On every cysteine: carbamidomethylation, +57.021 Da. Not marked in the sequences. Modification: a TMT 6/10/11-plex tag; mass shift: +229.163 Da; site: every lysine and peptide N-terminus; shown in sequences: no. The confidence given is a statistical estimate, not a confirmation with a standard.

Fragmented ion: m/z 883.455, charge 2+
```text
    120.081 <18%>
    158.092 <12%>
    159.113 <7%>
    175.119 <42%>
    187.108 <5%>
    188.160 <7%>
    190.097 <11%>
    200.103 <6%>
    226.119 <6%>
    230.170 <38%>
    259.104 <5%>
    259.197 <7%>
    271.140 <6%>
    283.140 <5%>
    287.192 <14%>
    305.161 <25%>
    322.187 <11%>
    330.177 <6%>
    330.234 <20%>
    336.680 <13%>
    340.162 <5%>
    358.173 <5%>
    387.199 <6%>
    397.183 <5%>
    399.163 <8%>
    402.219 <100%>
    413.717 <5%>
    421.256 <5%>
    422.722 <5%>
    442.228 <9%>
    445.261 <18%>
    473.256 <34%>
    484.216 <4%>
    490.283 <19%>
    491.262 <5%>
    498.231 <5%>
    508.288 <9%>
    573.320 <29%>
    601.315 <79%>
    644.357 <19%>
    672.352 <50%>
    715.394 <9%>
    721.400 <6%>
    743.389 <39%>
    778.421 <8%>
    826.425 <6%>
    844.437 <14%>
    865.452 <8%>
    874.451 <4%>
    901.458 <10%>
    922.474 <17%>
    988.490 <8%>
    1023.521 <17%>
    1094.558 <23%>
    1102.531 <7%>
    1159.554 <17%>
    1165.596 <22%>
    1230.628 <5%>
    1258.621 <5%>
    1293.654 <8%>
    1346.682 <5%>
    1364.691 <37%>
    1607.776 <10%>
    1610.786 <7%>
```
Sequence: GDAQAATGSGGGVSVFR
Conf.: 99%
Modifications: only the fixed ones
Matched intensity: 86%
Source protein: Kelch repeat and BTB domain containing 11 (Kbtbd11, D4A5J1)
Position in protein: 518-534
Observed mass: 1764.895 Da
Stretches of unproven order: none
Assigned peaks: 402.219 -> b2+ | 601.315 -> b4+ | 672.352 -> b5+ | 175.119 -> y1+ | 743.389 -> b6+ | 230.170 -> cleaved tag | 1364.691 -> y15+ | 473.256 -> b3+ | 573.320 -> a4+ | 305.161 -> y2-NH3+ | 1094.558 -> y12+ | 1165.596 -> y13+ | 490.283 -> y4-H2O+ | 644.357 -> a5+ | 120.081 -> imm F | 445.261 -> a3+ | 1159.554 -> b12+ | 1023.521 -> y11+ | 922.474 -> y10+ | 844.437 -> b7+ | 287.192 -> b1+ | 158.092 -> y1-NH3+ | 322.187 -> y2+ | 901.458 -> b8+ | 508.288 -> y4+ | 715.394 -> a6+ | 988.490 -> b9+ | 778.421 -> y8+ | 1293.654 -> y14+ | 865.452 -> y9+ | 1102.531 -> b11+ | 159.113 -> internal-VS-CO | 259.197 -> a1+ | 271.140 -> internal-AQA | 721.400 -> y7+ | 200.103 -> internal-AQ | 826.425 -> b7-H2O+ | 421.256 -> y3+ | 1258.621 -> b13+ | 1346.682 -> y15-H2O+ | 259.104 -> internal-GSGG | 491.262 -> y4-NH3+ | 1230.628 -> a13+ | 187.108 -> internal-VS | 874.451 -> precursor-H2O++

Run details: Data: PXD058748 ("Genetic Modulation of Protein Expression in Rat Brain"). Organism(s): Rattus norvegicus. Sample details: material: whole brain. Protease used: trypsin. The mass spectrometer used was Orbitrap Fusion, with HCD as the fragmentation method.